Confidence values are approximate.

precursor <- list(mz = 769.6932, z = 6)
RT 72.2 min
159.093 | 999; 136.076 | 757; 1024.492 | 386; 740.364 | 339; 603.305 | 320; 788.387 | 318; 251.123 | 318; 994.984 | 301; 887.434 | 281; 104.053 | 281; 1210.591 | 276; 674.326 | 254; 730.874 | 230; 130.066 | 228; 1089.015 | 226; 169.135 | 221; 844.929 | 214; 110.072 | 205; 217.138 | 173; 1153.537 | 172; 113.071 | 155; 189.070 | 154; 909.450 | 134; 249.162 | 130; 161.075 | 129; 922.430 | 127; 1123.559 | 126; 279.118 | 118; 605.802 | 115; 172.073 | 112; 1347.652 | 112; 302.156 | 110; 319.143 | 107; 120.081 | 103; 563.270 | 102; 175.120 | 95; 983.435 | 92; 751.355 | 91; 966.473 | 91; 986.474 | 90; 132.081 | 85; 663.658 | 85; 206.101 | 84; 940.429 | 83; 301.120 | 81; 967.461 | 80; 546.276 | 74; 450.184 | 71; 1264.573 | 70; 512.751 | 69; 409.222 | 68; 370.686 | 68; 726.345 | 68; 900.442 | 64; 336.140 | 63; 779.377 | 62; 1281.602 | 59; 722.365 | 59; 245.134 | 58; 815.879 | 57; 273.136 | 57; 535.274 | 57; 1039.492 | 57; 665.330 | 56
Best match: MFGNLQGLTMHVGDEVNWYLMGMGNEIDLHSVHFHGHSFR (prob. 99%)
Elemental formula: C205H298N58O57S4
Matched intensity: 86%
Bond coverage: 26 of 39
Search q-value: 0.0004
Protein: Ceruloplasmin (LOC113918504, A0A6J2CL08)
Location: 965-1004
Precursor neutral mass: 4612.116 Da
Fragment assignments:
imm M	104.053
imm H	110.072
imm F	120.081
imm Y	136.076
imm W	159.093
internal-MG-CO	161.075
internal-GN	172.073
y1	175.120
internal-MG	189.070
internal-LM-CO	217.138
internal-LM	245.134
a2	251.123
b2	279.118
y5++	302.156
internal-FGN	319.143
b3	336.140
y6++	370.686
y3	409.222
b4	450.184
y8++	512.751
a5	535.274
y4	546.276
b5	563.270
y5	603.305
y10++	605.802
y17+++	663.658
b12++	665.330
y11++	674.326
y12-NH3++	722.365
y19+++	726.345
y12++	730.874
y6	740.364
b14++	751.355
y13-H2O++	779.377
y13++	788.387
b15++	815.879
y14++	844.929
y7	887.434
y15-H2O++	900.442
y15++	909.450
b17++	922.430
y16++	966.473
y17-NH3++	986.474
y17++	994.984
y8	1024.492
y19++	1089.015
y9	1123.559
b20++	1153.537
y10	1210.591
y11	1347.652

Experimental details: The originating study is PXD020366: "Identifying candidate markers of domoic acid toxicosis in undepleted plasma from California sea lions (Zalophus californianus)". The sample was prepared from Zalophus californianus. Experimental condition: material: plasma, undepleted. The peptides result from digestion with trypsin. The data come from Orbitrap Fusion Lumos.